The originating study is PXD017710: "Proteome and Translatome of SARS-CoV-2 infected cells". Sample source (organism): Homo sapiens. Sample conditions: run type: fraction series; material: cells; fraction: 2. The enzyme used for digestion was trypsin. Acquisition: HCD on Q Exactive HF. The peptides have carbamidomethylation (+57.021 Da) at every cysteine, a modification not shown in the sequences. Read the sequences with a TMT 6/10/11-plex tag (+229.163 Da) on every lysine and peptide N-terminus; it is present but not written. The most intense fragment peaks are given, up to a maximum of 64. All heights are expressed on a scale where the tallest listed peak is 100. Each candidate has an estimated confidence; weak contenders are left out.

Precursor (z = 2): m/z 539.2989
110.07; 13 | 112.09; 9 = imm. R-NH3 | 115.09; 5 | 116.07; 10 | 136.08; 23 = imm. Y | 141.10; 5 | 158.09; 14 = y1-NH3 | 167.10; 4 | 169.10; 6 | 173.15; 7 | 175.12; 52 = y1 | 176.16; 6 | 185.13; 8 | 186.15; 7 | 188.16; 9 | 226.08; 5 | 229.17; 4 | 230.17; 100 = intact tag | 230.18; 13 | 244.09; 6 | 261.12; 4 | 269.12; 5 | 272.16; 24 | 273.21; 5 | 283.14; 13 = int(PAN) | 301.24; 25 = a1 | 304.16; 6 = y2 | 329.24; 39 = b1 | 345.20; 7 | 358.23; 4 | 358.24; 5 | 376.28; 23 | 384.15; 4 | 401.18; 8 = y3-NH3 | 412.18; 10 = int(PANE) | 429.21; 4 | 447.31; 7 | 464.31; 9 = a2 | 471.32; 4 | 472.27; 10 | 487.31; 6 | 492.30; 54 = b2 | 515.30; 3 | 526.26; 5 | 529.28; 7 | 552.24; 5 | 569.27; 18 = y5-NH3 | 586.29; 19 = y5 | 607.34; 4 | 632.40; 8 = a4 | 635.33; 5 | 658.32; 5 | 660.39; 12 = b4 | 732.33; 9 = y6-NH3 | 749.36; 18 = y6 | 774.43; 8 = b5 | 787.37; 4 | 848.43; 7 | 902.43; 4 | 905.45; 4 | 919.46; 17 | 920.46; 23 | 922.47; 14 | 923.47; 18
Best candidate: VYPANER (prob. 0.99)
Error: +1.4 ppm | Share of listed intensity explained: 57% | Backbone bonds with an ion: 5 of 6 | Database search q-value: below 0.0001 | Source protein: Rab GTPase-activating protein 1-like (RABGAP1L, Q5R372) | Location: 416-422